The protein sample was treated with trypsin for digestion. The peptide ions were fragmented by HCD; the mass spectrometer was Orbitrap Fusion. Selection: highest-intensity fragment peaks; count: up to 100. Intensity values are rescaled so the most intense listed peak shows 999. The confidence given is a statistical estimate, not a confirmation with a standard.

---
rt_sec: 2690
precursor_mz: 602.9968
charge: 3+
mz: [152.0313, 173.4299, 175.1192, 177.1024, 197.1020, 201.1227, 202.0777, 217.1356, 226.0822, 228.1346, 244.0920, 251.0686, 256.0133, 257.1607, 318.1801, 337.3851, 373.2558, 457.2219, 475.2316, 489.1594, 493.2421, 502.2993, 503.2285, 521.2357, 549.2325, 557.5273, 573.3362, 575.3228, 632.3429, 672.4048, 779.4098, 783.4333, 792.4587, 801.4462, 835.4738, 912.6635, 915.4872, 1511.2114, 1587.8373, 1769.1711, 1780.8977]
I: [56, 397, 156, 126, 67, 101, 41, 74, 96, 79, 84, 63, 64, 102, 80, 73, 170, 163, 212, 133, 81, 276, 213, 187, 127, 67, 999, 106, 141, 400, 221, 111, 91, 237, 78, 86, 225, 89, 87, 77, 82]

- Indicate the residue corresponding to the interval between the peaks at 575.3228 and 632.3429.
  Subtraction gives 57.0201, which matches the residue mass of glycine (G) (57.0215).

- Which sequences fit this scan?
  GFKEIGFLNEVAEVVR
Certainty: 0.99

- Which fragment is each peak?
  175.1192 y1
373.2558 y3
502.2993 y4
573.3362 y5
672.4048 y6
801.4462 y7
915.4872 y8
575.3228 b5
632.3429 b6
779.4098 b7
257.1607 y2-NH3
783.4333 y7-H2O
177.1024 a2
226.0822 internal NE-H2O
228.1346 internal LN
244.0920 internal NE
318.1801 internal IGF